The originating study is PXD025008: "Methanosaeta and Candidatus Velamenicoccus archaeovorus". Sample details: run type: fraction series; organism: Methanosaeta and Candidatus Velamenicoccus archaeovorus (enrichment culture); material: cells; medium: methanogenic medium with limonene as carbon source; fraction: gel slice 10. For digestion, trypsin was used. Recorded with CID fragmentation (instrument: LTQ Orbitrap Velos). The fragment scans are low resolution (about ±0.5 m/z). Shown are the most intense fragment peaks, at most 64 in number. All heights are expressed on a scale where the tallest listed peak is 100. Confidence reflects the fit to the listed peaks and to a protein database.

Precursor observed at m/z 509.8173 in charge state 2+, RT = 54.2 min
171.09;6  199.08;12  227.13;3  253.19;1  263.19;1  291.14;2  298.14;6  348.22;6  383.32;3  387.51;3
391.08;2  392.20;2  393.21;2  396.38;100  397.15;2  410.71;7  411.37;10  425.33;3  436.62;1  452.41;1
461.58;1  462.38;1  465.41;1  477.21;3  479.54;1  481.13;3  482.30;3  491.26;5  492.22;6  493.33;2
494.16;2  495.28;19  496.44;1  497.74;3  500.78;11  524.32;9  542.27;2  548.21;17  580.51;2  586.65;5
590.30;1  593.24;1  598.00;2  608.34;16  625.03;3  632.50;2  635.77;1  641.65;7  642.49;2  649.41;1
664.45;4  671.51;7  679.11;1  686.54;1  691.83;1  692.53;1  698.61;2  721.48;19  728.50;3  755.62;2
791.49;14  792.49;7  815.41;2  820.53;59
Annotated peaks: y(3) +SGK 291.14, y(4) +G 348.22, y(5) +F 495.28, y(6) +L 608.34, y(7) +L 721.48, y(8) +V 820.53, b(2) +VV 199.08, b(3) +V 298.14, b(4) +L 411.37, b(5) +L 524.32, b(6) +F 671.51, b(7) +G 728.50, b(8) +S 815.41, y(5)-H2O 477.21, a(2) 171.09, a(4) 383.32, precursor-H2O²⁺ 500.78, y(5) isotope 496.44
Assignment: VVVLLFGSGK - 99%
Formula: C49H83N11O12
Precursor mass error: -2.2 ppm
Matched intensity: 45%
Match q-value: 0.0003
Precursor neutral mass: 1017.620 Da